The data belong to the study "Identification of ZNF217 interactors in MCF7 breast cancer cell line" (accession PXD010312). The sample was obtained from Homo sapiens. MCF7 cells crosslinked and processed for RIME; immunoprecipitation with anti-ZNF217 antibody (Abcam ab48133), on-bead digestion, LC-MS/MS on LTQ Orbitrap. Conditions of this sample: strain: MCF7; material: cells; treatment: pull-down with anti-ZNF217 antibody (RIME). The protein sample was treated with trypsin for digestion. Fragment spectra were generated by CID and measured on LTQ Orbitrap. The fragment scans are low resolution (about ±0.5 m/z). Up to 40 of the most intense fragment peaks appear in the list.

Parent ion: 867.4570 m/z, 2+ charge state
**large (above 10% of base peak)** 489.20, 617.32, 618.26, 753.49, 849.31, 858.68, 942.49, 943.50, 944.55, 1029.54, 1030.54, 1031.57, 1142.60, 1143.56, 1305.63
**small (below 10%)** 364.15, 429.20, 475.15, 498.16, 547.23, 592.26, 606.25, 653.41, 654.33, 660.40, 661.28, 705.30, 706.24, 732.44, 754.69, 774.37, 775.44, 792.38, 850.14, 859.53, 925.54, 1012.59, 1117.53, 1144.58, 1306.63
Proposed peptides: {"VEAEYLSPLDKSQVR": 0.99}
Modifications: none | Calculated mass: 1732.8996 Da | Precursor error: -0.1 ppm | Explained intensity: 81% | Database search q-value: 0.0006 | Protein: Zinc finger protein 217 (ZNF217, O75362) | Position in protein: 100-114 | Taxon: Homo sapiens | Observed mass: 1732.899 Da | Order taken from the database: V1-E2, A3-E4, P8-L9, S12-R15
Ion assignments: 489.20: y4; 617.32: y5; 732.44: y6; 942.49: y8; 1029.54: y9; 1142.60: y10; 1305.63: y11; 653.41: y11^2; 753.49: y13^2; 429.20: b4; 592.26: b5; 705.30: b6; 792.38: b7; 1117.53: b10; 925.54: y8-NH3; 1012.59: y9-NH3; 774.37: b7-H2O; 858.68: prec-H2O^2; 618.26: y5 iso1; 706.24: b6 iso1; 943.50: y8 iso1; 1030.54: y9 iso1; 1143.56: y10 iso1; 1306.63: y11 iso1